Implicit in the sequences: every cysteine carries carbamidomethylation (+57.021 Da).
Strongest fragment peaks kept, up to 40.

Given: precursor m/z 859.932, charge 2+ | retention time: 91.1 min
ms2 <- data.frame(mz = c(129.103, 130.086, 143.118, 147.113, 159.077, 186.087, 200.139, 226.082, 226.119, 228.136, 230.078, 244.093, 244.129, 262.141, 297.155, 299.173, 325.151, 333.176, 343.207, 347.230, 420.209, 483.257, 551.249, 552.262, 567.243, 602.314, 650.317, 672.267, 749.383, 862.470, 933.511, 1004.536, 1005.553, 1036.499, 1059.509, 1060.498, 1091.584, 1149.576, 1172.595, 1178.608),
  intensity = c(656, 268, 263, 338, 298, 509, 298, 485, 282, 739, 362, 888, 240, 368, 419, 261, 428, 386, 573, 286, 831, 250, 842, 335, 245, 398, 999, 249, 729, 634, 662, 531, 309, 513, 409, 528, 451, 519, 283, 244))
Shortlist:
* ENVQVIDDNMTLLSK | fairly high, 90%
Modifications: none; Elemental formula: C72H123N19O27S; Theoretical neutral mass: 1717.8557 Da; Explained intensity: 24%; Observed mass: 1717.849 Da; Stretches of unproven order: E1-N2, V3-V5, D7-L12, L13-S14
Assignments:
129.103: y1-18
130.086: y1-17
147.113: y1
226.082: b2-18
244.093: b2
325.151: b3-18
347.230: y3
1036.499: y9
1149.576: y10

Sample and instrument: The sample: organism: Clostridium kluyveri-dominated enrichment culture; material: cell pellet; medium: mineral medium. Digest: trypsin. The mass spectrometer used was Q Exactive, with HCD as the fragmentation method.